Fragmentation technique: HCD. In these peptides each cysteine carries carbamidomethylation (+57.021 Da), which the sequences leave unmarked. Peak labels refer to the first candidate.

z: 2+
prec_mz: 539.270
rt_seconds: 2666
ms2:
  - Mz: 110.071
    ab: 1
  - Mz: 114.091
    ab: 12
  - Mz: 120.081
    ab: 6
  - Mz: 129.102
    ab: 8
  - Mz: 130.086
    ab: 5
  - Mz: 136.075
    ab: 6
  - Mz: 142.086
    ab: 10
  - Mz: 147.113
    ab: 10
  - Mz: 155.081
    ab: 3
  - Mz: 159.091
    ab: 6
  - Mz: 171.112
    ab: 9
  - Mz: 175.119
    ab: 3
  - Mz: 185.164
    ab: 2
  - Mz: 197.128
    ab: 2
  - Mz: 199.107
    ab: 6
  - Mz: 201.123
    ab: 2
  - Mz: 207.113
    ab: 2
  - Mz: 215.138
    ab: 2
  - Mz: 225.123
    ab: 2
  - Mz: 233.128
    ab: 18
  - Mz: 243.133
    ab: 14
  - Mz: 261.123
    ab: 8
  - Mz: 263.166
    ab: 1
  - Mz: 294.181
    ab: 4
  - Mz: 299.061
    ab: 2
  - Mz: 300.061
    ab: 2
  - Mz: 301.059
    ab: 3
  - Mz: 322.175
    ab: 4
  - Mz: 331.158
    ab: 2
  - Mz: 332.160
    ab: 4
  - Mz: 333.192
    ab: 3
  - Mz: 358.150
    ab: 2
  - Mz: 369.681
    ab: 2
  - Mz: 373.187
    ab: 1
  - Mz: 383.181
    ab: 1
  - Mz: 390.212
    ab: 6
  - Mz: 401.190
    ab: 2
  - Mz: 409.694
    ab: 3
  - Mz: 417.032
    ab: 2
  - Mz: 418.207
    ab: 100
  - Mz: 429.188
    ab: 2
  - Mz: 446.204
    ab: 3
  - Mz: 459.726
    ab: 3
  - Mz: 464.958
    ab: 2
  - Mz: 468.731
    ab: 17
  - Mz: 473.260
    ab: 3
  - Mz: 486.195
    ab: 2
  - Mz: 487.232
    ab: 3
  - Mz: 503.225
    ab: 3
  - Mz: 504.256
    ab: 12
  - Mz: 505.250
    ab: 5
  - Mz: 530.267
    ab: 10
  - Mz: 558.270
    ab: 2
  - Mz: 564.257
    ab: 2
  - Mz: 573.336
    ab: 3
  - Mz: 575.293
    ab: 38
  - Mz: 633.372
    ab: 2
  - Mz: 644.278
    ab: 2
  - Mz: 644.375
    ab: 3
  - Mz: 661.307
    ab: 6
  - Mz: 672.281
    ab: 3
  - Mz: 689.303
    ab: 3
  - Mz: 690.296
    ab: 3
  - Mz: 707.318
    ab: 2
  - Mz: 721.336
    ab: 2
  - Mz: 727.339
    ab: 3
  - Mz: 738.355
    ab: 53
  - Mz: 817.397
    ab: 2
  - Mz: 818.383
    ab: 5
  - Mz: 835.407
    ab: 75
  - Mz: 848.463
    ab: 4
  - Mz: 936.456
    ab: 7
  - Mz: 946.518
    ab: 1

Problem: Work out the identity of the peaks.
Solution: {"a1": 114.091, "y1-H2O": 129.102, "y1-NH3": 130.086, "Y immonium": 136.075, "b1": 142.086, "y1": 147.113, "W immonium": 159.091, "int(TP-CO)": 171.112, "int(TP)": 199.107, "a2": 215.138, "b2-H2O": 225.123, "int(PY-CO)": 233.128, "b2": 243.133, "int(PY)": 261.123, "b3-H2O": 322.175, "int(PYA)": 332.160, "y2": 333.192, "int(NGW)": 358.150, "y6(2+)": 369.681, "y3-NH3": 373.187, "y3": 390.212, "y7-NH3(2+)": 409.694, "y7(2+)": 418.207, "int(ANGW)": 429.188, "int(PYAN)": 446.204, "y8-H2O(2+)": 459.726, "y8(2+)": 468.731, "y4-NH3": 487.232, "int(PYANG)": 503.225, "y4": 504.256, "p-H2O(2+)": 530.267, "y5-NH3": 558.270, "y5": 575.293, "int(PYANGW)": 689.303, "y6-NH3": 721.336, "b7-H2O": 727.339, "y6": 738.355, "y7-NH3": 818.383, "y7": 835.407, "y8": 936.456}

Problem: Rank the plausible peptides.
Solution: [Acetyl]-VTPYANGWK
Probability: 99%

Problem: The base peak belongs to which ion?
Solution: At m/z 418.207 the ion is y7(2+), which denotes the last 7 residues (PYANGWK), charge 2+.

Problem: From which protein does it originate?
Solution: RNA binding protein fox-1 homolog 2 (RBFOX2, O43251), residues 206 to 214.